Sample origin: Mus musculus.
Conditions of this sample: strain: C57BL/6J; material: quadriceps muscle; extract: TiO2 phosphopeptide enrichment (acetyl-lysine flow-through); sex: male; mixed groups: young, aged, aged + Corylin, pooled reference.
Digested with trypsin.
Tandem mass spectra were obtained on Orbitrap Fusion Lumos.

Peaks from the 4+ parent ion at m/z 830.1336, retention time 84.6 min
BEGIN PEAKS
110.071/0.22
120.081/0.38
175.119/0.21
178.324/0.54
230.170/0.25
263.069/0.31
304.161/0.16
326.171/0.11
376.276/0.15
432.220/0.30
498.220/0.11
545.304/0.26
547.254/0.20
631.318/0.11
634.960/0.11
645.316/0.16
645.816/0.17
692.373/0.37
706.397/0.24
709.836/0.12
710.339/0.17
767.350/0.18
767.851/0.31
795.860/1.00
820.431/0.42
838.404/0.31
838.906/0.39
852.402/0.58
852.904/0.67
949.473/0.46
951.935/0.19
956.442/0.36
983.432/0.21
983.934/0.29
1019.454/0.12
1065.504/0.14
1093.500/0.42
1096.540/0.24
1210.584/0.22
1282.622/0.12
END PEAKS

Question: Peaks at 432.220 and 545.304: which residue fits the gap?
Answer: Between the peaks lies a gap of 113.084, matching leucine or isoleucine (L/I), for which the residue mass is 113.084.

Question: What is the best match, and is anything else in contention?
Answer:
1) [+229.1629]-FTLDC[+45.9877]THPVEDGIM[+15.9949]DAANFEQFLQER | 0.99

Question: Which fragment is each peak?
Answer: imm. H (110.071), imm. F (120.081), y1 (175.119), tag ion (230.170), internal-M[+15.9949]D (263.069), y2 (304.161), internal-PVE (326.171), y3 (432.220), internal-PVEDG (498.220), y4 (545.304), b7^2 (547.254), b9^2 (645.316), b9^2 M+1 (645.816), y5 (692.373), b4 (706.397), b10^2 (709.836), b10^2 M+1 (710.339), b11^2 (767.350), b11^2 M+1 (767.851), b12^2 (795.860), y6 (820.431), b13^2 (852.402), b13^2 M+1 (852.904), y7 (949.473), b6 (956.442), b15^2 (983.432), b15^2 M+1 (983.934), a7 (1065.504), b7 (1093.500), y8 (1096.540), y9 (1210.584)